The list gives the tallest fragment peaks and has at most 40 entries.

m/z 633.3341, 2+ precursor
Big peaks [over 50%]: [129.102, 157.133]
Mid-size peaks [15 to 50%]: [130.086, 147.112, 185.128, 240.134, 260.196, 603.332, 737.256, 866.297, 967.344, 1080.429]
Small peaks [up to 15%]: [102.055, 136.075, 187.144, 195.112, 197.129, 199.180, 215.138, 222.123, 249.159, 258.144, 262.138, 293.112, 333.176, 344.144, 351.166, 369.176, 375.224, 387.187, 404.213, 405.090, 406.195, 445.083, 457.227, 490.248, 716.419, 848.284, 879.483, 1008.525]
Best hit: EKEYLLDDIK
Probability correct: 0.99
Theoretical neutral mass: 1264.6551 Da
Precursor mass error: -1.1 ppm
Share of listed intensity explained: 53%
Bond coverage: 8 of 9
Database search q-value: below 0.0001
Protein: Trigger factor (tig, A0AA87TGH7)
Location: 417-426
Order not shown by the fragments: E1-K2
Peak labels: {"y1 +K": 147.112, "y2 +I": 260.196, "y3 +D": 375.224, "y4 +D": 490.248, "y5 +L": 603.332, "y6 +L": 716.419, "y7 +Y": 879.483, "y8 +E": 1008.525, "b2 +EK": 258.144, "b3 +E": 387.187, "y1-18": 129.102, "y1-17": 130.086, "b2-18": 240.134, "b3-18": 369.176, "a1": 102.055, "int. LDD": 344.144, "int. EYL": 406.195, "int. LLDD": 457.227, "immonium Y": 136.075}

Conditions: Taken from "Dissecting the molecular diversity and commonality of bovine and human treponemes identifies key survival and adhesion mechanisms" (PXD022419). Conditions of this sample: material: cell pellet. Proteolysis: trypsin. Measurements were performed with Q Exactive as the instrument.